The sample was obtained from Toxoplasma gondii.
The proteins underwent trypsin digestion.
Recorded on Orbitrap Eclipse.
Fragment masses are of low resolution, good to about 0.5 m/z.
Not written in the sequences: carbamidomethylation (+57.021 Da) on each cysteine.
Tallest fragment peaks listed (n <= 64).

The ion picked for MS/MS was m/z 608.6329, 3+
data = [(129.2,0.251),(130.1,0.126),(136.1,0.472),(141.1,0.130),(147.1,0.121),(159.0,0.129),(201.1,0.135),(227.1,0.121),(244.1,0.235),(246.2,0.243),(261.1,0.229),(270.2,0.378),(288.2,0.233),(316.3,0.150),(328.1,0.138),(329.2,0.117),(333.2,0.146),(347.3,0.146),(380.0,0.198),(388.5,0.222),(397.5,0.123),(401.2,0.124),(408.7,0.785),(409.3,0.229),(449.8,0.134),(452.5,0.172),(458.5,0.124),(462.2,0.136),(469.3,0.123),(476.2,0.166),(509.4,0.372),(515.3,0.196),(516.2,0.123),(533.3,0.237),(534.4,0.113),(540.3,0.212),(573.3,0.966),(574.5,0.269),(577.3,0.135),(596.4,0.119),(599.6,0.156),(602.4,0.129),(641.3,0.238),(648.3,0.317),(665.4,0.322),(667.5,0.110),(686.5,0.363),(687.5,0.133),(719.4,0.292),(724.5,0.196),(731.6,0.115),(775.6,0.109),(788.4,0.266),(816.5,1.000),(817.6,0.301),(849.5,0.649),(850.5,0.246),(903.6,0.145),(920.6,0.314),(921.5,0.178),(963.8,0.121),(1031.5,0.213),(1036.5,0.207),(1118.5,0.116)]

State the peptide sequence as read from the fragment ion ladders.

For the precursor at m/z 608.6329 in charge state 3+, the neutral mass is 1822.877 Da.

y series, read from the C-terminus, beginning at water plus a proton (19.018):
y1 147.1: +128.1 = K/Q
y2 246.2: +99.1 = V
y3 347.3: +101.1 = T
y4 476.2: +128.9 = E
y5 573.3: +97.1 = P
y6 686.5: +113.2 = L/I
y7 849.5: +163.0 = Y
y8 920.6: +71.1 = A
MH+ exceeds the last y ion by 903.3, corresponding to a gap, not read here

For the b series, read from the N-terminus and start from a proton (1.007):
b2 261.1: +260.1 = possibly E + M, or F + L/I, or L/I + M(+15.99), or P + Y (order not shown)
b4 462.2: +201.1 = possibly N + S (order not shown)
b5 533.3: +71.1 = A
b6 648.3: +115.0 = D

The complement of y 920.6 lies 256.0 from b 648.3: tentatively K/Q + K/Q

Combined: [gap 260.1][gap 201.1]AD[gap 256.0]AYLPETV(K/Q). These steps give only the mass of each gap. L = Leu or Ile.

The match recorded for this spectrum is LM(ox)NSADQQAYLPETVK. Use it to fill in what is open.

The gap of 260.1 is LM(ox), calculated 260.119.
The gap of 201.1 is NS, calculated 201.075.
The gap of 256.0 is QQ, calculated 256.117.
Peptide mass: 1822.877 Da (calculated).

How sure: high, 99%
Explained peaks: 147.1 = y1, 246.2 = y2, 347.3 = y3, 476.2 = y4, 573.3 = y5, 686.5 = y6, 849.5 = y7, 920.6 = y8, 261.1 = b2, 462.2 = b4, 533.3 = b5, 648.3 = b6, 129.2 = y1-H2O, 903.6 = y8-NH3, 1031.5 = y9-NH3, 136.1 = imm. Y, 534.4 = b5+i, 574.5 = y5+i, 687.5 = y6+i, 850.5 = y7+i, 921.5 = y8+i